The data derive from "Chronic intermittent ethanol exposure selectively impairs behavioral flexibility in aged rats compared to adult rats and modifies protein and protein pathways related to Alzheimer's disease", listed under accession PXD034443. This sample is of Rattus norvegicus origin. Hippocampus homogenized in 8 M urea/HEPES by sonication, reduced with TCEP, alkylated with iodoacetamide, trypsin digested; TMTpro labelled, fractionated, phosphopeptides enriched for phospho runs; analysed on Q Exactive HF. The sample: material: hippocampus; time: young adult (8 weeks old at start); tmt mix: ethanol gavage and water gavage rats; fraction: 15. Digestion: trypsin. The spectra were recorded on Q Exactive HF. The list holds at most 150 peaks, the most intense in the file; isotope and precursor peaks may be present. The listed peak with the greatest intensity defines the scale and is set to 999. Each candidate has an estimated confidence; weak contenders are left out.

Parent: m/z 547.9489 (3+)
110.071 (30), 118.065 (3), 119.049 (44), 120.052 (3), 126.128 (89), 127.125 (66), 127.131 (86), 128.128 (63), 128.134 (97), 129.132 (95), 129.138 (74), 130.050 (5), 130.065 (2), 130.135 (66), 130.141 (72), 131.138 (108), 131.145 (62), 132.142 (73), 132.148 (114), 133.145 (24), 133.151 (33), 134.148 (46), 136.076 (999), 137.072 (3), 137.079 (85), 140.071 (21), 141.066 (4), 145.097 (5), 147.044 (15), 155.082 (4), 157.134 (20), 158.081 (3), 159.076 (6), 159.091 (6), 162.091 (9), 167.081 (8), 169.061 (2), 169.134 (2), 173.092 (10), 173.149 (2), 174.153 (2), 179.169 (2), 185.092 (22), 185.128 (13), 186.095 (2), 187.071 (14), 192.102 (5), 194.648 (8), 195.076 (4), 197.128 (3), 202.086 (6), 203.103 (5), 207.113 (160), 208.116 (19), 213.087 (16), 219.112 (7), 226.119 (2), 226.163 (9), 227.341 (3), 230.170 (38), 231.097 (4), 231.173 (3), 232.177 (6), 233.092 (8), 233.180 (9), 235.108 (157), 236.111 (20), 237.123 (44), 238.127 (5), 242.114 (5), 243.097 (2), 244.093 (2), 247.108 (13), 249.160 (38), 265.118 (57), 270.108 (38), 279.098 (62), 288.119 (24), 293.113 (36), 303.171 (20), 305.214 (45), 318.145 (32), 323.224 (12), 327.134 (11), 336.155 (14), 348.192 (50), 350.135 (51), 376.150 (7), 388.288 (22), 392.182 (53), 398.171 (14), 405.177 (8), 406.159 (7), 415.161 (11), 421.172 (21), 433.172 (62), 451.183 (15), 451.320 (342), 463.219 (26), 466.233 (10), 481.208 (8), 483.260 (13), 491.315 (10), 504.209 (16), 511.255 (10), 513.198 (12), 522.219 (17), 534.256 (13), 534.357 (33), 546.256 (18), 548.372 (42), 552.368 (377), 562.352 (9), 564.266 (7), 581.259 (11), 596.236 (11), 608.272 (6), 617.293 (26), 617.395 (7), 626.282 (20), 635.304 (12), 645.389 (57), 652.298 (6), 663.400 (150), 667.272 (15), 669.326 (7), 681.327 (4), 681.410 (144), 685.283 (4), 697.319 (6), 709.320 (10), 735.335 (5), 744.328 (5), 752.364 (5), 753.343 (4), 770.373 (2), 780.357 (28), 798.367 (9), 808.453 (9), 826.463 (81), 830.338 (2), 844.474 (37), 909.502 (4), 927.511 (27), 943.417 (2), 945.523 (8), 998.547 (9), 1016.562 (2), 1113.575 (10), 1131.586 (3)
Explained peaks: 451.32 = y1 +K[+304.2071], 226.16 = y1(2+), 552.37 = y2 +T, 681.41 = y3 +E, 844.47 = y4 +Y, 945.52 = y5 +T, 1016.56 = y6 +A, 1131.59 = y7 +D, 235.11 = b2 +YA, 348.19 = b3 +L, 511.26 = b4 +Y, 626.28 = b5 +D, 697.32 = b6 +A, 798.37 = b7 +T, 534.36 = y2-18, 663.40 = y3-18, 826.46 = y4-18, 927.51 = y5-18, 998.55 = y6-18, 1113.58 = y7-18, 608.27 = b5-18, 780.36 = b7-18, 943.42 = b8-18, 207.11 = a2, 483.26 = a4, 669.33 = a6, 770.37 = a7, 145.10 = int. AT-28, 155.08 = int. AT-18, 157.13 = int. AL-28, 159.08 = int. DA-28, 173.09 = int. AT, 185.13 = int. AL, 187.07 = int. DA, 203.10 = int. ET-28, 213.09 = int. ET-18, 231.10 = int. ET, 237.12 = int. TY-28, 247.11 = int. TY-18, 265.12 = int. TY, 270.11 = int. DAT-18, 279.10 = int. YD, 288.12 = int. DAT, 293.11 = int. YE, 318.15 = int. ATY-18, 336.16 = int. ATY, 350.14 = int. YDA, 392.18 = int. LYD, 451.18 = int. YDAT, 463.22 = int. ALYD, 136.08 = immonium Y, 305.21 = tag ion, 126.13 = tag reporter, 127.13 = tag reporter, 127.13 = tag reporter, 128.13 = tag reporter, 128.13 = tag reporter, 129.13 = tag reporter, 129.14 = tag reporter, 130.14 = tag reporter, 130.14 = tag reporter, 131.14 = tag reporter, 131.15 = tag reporter, 132.14 = tag reporter, 132.15 = tag reporter, 133.15 = tag reporter, 133.15 = tag reporter, 134.15 = tag reporter, 137.08 = immonium Y iso1, 208.12 = a2 iso1, 236.11 = b2 iso1, 238.13 = int. TY-28 iso1
Peptide: YALYDATYETK[+304.2071]
Probability: 99%
Other possibilities: n/a
Modifications: a TMTpro tag on K11 | Molecular formula: C70[13C]7H113N13[15N]2O24 | Monoisotopic mass: 1640.8258 Da | Error: -0.6 ppm | Residues whose order the peaks leave open: Y1-A2